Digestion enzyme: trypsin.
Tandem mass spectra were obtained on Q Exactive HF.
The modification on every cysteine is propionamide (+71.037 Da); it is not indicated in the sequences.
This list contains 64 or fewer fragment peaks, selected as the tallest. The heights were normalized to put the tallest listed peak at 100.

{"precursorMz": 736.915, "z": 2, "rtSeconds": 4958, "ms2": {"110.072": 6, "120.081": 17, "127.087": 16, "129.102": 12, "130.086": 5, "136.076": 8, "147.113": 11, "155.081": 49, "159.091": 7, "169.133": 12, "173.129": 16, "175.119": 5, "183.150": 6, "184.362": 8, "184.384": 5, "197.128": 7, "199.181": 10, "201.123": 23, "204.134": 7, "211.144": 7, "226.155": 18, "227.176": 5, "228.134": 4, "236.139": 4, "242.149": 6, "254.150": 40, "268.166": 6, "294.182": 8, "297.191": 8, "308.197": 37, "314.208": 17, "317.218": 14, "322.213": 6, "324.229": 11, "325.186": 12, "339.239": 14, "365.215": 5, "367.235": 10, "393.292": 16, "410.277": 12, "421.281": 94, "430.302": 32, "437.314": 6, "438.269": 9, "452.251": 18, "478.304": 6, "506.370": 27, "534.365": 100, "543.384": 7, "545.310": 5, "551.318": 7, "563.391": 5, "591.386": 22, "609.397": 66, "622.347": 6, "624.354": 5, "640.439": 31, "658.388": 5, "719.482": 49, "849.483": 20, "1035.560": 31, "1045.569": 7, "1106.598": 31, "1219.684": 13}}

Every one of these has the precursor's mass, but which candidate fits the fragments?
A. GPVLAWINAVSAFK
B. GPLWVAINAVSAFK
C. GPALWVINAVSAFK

Which one? A, GPVLAWINAVSAFK.

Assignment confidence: 99%
Fragment ions: {"immonium F": 120.081, "a2": 127.087, "y1-H2O": 129.102, "y1-NH3": 130.086, "y1": 147.113, "b2": 155.081, "immonium W": 159.091, "a3": 226.155, "b3-H2O": 236.139, "b3": 254.150, "y2": 294.182, "a4": 339.239, "y3": 365.215, "b4": 367.235, "a5": 410.277, "b5": 438.269, "y4": 452.251, "y5": 551.318, "b6": 624.354, "y8": 849.483, "y9": 1035.560, "y10": 1106.598, "y11": 1219.684}